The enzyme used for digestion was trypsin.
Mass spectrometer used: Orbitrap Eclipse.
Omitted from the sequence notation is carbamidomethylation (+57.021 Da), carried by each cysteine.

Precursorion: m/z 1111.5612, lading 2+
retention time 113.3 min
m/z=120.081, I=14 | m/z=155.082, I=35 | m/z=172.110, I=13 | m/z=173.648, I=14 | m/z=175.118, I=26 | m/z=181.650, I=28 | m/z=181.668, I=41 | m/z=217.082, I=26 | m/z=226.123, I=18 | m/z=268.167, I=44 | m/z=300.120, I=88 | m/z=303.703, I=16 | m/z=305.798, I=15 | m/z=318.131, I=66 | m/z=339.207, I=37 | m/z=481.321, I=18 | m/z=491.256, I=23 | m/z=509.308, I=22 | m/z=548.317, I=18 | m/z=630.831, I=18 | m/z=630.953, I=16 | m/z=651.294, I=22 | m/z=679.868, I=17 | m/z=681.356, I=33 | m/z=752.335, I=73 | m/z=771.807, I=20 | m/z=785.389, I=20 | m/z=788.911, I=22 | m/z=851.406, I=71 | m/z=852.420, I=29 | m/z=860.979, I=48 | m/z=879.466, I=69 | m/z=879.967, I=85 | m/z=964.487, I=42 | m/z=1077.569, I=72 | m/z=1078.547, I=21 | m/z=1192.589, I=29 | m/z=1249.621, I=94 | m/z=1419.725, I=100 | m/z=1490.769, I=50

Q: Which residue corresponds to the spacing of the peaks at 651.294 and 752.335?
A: Between the peaks lies a gap of 101.041, matching threonine (T), for which the residue mass is 101.048.

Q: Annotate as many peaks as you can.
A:
y1 +R	175.118
y4 +TSQ	491.256
y5 +C	651.294
y6 +T	752.335
y7 +V	851.406
y8 +I	964.487
y9 +L	1077.569
y10 +D	1192.589
y11 +G	1249.621
y13 +GL	1419.725
y14 +A	1490.769
y17 2+ +PGL	879.466
b2 +SE	217.082
b3 +T	318.131
b3-H2O	300.120
b8-H2O	785.389
internal PG	155.082
internal PGL	268.167
internal PGLAGL	509.308
imm. F	120.081
y17 2+ 13C	879.967

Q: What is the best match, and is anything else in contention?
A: SETFPGLAGLGDLIVTCTSQR
Confidence: near certain
Next best: none

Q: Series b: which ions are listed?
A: b2 and b3.

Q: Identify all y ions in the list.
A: y1, y4, y5, y6, y7, y8, y9, y10, y11, y13, y14 and y17.